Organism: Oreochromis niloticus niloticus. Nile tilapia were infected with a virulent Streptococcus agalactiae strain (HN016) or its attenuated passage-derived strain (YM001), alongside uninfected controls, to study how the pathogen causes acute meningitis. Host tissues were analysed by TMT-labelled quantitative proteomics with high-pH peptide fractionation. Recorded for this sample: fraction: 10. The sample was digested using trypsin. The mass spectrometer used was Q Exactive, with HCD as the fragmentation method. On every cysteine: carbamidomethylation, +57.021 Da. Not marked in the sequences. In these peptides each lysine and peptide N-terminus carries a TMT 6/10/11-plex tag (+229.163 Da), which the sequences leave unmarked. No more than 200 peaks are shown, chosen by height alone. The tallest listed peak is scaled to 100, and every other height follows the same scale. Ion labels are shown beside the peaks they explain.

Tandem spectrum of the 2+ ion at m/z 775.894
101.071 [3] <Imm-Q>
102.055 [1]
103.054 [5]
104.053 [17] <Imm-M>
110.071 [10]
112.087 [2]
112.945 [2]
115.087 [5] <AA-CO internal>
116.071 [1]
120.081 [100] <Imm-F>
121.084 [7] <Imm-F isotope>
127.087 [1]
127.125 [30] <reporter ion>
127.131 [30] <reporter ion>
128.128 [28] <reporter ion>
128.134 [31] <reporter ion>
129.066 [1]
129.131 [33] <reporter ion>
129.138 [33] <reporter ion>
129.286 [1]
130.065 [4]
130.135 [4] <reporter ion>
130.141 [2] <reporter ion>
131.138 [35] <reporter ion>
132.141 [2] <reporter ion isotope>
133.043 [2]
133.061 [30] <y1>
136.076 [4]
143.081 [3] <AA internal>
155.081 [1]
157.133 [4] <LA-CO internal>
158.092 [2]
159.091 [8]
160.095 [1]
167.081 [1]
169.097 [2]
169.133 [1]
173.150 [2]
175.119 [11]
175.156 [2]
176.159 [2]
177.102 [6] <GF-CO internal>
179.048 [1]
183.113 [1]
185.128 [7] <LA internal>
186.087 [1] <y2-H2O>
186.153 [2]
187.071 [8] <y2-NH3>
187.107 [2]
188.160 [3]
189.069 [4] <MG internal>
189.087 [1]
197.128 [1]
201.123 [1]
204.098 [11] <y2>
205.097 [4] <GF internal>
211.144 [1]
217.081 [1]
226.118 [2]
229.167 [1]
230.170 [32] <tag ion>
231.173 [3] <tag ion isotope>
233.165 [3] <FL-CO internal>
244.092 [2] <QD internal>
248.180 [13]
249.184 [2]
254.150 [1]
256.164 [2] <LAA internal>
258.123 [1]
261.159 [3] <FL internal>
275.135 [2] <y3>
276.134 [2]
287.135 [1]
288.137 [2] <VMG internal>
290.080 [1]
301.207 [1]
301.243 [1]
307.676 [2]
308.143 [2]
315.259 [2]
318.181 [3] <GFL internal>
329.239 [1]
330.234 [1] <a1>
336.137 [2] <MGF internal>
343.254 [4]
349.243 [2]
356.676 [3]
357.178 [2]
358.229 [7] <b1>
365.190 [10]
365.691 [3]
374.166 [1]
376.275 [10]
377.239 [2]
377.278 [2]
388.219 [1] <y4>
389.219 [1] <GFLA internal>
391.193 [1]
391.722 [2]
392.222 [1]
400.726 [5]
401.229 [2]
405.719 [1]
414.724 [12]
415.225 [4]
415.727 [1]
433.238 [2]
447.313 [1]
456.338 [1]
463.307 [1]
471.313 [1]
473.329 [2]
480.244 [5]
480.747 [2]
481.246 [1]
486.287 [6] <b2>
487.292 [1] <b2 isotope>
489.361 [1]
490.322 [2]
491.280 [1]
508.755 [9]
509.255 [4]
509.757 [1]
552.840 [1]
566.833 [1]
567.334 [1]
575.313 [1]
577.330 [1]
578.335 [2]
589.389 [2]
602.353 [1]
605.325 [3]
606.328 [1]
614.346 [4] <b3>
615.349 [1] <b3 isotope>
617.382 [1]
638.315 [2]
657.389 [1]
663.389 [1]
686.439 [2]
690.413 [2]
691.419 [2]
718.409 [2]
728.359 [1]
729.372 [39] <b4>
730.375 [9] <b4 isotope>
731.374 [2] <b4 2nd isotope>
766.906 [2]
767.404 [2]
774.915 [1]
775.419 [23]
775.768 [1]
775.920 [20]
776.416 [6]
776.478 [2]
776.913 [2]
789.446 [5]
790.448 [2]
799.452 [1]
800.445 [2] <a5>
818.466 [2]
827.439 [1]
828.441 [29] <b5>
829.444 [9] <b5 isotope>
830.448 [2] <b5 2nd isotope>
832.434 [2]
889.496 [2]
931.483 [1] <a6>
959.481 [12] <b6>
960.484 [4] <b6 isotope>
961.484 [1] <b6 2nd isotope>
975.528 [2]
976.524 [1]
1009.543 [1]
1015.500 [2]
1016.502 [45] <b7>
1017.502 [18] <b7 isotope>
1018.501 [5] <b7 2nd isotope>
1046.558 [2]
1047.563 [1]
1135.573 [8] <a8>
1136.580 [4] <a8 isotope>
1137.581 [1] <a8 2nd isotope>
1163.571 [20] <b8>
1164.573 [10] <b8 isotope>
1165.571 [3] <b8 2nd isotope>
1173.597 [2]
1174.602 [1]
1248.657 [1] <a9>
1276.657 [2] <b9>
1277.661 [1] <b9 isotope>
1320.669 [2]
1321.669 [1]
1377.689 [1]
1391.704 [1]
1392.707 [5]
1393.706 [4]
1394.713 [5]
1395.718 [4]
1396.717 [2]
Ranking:
  QQQDVMGFLAAN (confidence 0.99)
PTMs: only the fixed ones
Formula: C64[13C]4H108N17[15N]O21S
Matched intensity: 67%
Cleavages seen: 11 of 11
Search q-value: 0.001
From protein: SH3 domain-binding glutamic acid-rich-like protein 1 (SH3BGRL, A0A669F260)
Residues: 17-28
Protein's organism: Oreochromis niloticus
Precursor neutral mass: 1549.773 Da
Specificity: one end was not made by the enzyme
Residues the ladder does not order: none